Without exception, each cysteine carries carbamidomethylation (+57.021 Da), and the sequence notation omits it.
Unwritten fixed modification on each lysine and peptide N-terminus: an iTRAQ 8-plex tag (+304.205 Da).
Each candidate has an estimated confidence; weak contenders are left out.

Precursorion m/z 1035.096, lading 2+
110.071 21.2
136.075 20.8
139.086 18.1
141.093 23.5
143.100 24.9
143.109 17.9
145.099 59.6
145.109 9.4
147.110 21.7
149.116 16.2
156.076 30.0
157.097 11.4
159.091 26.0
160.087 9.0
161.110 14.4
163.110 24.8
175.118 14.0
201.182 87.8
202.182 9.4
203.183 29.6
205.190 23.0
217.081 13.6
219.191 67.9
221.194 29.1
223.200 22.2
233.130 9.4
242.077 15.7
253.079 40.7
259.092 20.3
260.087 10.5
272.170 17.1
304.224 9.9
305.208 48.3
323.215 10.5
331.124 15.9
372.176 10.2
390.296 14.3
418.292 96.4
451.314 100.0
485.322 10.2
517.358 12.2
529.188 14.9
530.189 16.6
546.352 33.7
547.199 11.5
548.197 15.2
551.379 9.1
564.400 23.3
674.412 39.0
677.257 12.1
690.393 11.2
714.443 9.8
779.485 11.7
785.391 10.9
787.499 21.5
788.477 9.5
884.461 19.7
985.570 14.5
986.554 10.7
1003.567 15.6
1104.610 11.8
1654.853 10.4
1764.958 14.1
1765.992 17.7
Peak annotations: 451.314 is y1, 418.292 is b1, 305.208 is intact tag, 674.412 is b3, 546.352 is b2, 159.091 is immonium W, 564.400 is y2, 787.499 is b4, 1003.567 is b6, 985.570 is b6-H2O, 390.296 is a1, 1104.610 is b7, 779.485 is y4, 986.554 is b6-NH3
Interpretation: LQQLSETWSQLK (high, 99%)
Theoretical neutral mass: 2068.1778 Da
Explained intensity: 32%
From protein: Spectrin alpha chain (C7M84_018870, A0A3R7LUE4)
Protein's organism: Penaeus vannamei
Order not fixed by the main ion series: S5-E6, S9-Q10

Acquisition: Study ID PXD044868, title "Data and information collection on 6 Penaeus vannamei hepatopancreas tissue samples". The sample was taken from Penaeus vannamei. Conditions of this sample: material: hepatopancreas; treatment: white spot syndrome virus infection; time: 12 h post infection. The proteins were cleaved with trypsin. Acquired on Q Exactive HF.